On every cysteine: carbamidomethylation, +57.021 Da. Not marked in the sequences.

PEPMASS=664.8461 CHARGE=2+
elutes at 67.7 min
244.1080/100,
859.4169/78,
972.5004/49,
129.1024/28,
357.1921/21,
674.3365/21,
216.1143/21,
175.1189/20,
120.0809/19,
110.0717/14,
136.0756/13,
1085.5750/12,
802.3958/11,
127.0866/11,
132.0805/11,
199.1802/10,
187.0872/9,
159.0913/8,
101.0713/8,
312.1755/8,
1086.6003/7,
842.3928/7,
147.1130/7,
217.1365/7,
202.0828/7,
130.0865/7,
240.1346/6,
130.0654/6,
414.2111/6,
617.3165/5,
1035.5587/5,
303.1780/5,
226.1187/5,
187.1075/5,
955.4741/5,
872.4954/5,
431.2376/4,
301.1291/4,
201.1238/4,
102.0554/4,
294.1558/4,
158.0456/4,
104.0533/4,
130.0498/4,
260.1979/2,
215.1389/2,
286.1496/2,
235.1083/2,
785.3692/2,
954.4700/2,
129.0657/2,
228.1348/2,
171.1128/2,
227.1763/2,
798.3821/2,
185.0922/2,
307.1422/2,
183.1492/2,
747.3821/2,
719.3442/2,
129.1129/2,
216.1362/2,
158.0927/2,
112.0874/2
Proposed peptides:
- GWIIGQGWQQR | 0.99
Error: -0.7 ppm | Share of listed intensity explained: 64% | Backbone bonds with an ion: 9 of 10 | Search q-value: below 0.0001 | Source protein: Ig-like domain-containing protein (DPMN_123810, A0A9D4GV61) | Protein positions: 120-130 | Measured neutral mass: 1327.678 Da
Fragment matches:
m/z 101.0713: immonium Q
m/z 112.0874: immonium R-NH3
m/z 129.1129: immonium R
m/z 158.0927: y(1)-NH3
m/z 159.0913: immonium W
m/z 171.1128: internal IG
m/z 175.1189: y(1)
m/z 199.1802: internal II-CO
m/z 216.1143: a(2)
m/z 227.1763: internal II
m/z 244.1080: b(2)
m/z 286.1496: y(2)-NH3
m/z 303.1780: y(2)
m/z 357.1921: b(3)
m/z 414.2111: y(3)-NH3
m/z 431.2376: y(3)
m/z 617.3165: y(4)
m/z 674.3365: y(5)
m/z 785.3692: y(6)-NH3
m/z 802.3958: y(6)
m/z 842.3928: y(7)-NH3
m/z 859.4169: y(7)
m/z 955.4741: y(8)-NH3
m/z 972.5004: y(8)
m/z 1085.5750: y(9)

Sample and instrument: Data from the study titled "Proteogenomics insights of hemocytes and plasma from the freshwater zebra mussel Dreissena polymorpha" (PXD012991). The sample derives from Dreissena polymorpha. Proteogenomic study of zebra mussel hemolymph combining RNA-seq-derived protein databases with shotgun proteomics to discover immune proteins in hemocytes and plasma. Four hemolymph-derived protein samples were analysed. The digest was prepared with trypsin. Data acquired on Q Exactive.